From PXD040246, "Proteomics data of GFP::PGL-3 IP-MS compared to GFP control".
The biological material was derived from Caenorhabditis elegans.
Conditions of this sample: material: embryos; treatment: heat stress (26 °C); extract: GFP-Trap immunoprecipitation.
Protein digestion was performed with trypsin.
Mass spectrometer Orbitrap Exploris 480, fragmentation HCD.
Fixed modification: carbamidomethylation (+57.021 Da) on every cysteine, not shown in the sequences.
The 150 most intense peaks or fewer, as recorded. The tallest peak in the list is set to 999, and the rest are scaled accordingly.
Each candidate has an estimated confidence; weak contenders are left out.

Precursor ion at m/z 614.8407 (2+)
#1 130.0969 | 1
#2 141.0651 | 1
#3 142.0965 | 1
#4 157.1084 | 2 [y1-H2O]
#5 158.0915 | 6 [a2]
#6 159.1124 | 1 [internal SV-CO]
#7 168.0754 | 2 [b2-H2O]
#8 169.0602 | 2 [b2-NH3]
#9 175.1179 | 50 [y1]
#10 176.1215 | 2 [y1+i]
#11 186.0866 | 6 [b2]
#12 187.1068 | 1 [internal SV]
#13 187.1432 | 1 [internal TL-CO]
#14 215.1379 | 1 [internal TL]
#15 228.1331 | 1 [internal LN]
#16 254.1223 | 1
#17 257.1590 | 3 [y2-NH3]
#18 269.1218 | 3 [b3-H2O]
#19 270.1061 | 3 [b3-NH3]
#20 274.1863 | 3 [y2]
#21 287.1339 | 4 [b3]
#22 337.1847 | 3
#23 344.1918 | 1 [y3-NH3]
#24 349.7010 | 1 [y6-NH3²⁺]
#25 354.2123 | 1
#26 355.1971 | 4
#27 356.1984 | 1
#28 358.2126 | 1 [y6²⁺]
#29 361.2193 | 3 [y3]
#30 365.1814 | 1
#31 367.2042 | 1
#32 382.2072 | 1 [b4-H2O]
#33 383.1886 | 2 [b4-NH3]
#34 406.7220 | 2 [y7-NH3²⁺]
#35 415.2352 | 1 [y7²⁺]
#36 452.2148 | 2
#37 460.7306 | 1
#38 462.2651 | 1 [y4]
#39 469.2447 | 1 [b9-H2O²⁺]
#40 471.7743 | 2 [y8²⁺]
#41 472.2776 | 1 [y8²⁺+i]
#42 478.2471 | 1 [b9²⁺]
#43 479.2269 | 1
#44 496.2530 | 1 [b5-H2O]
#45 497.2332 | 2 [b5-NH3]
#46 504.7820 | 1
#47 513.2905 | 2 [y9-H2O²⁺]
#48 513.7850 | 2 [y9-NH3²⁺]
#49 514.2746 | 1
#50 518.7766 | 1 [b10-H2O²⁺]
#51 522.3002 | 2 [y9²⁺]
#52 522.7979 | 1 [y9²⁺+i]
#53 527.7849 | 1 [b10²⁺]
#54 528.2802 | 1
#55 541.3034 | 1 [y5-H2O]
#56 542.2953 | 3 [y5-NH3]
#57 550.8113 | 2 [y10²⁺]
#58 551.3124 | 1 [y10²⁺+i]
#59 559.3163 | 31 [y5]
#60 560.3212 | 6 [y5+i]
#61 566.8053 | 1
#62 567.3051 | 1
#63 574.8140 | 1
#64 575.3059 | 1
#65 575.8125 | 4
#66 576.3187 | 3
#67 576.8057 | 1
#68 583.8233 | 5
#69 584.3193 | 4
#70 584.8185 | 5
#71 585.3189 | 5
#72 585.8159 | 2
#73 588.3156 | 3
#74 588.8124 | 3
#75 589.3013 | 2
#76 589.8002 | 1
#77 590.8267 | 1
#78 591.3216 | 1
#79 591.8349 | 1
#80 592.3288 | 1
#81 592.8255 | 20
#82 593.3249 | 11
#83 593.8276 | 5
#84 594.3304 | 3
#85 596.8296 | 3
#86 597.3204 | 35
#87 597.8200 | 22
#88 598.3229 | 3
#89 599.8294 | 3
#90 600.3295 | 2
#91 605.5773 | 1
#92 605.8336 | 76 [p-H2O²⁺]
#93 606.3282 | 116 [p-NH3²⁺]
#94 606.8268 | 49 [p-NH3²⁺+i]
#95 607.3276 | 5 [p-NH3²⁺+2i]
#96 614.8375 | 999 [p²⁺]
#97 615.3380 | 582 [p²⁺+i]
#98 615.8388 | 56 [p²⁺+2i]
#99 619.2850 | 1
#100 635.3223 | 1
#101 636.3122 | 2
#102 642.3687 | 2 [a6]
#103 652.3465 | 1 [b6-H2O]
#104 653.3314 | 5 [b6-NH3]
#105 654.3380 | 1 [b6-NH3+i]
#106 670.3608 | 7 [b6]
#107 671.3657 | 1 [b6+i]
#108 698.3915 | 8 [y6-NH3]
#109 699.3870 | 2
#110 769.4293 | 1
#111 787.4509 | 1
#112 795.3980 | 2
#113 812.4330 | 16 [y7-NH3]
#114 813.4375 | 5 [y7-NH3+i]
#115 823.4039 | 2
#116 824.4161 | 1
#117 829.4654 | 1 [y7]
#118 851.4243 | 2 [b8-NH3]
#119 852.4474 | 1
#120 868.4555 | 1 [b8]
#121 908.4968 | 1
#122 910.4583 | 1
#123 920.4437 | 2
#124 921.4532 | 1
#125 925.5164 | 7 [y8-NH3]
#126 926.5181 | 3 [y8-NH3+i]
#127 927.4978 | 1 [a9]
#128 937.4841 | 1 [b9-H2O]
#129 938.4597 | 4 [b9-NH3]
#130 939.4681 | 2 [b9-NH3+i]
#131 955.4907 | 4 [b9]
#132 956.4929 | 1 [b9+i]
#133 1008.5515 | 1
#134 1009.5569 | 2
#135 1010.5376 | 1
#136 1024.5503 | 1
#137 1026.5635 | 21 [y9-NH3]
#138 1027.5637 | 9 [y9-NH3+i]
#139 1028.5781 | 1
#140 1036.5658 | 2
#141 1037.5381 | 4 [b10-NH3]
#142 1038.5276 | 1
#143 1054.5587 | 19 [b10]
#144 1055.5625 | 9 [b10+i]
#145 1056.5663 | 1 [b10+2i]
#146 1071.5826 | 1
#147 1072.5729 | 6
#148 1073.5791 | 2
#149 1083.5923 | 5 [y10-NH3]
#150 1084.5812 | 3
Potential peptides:
  QGTLNRPTSVR (firm)
Error: -1.2 ppm; Explained intensity: 91%; Bonds covered: 10 of 10; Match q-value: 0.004; Source protein: Vitellogenin-6 (vit-6, P18948); Position in protein: 1021-1031; Taxon: Caenorhabditis elegans; Observed mass: 1227.667 Da; Cleavage: one end was not made by the enzyme; Order not shown by the fragments: none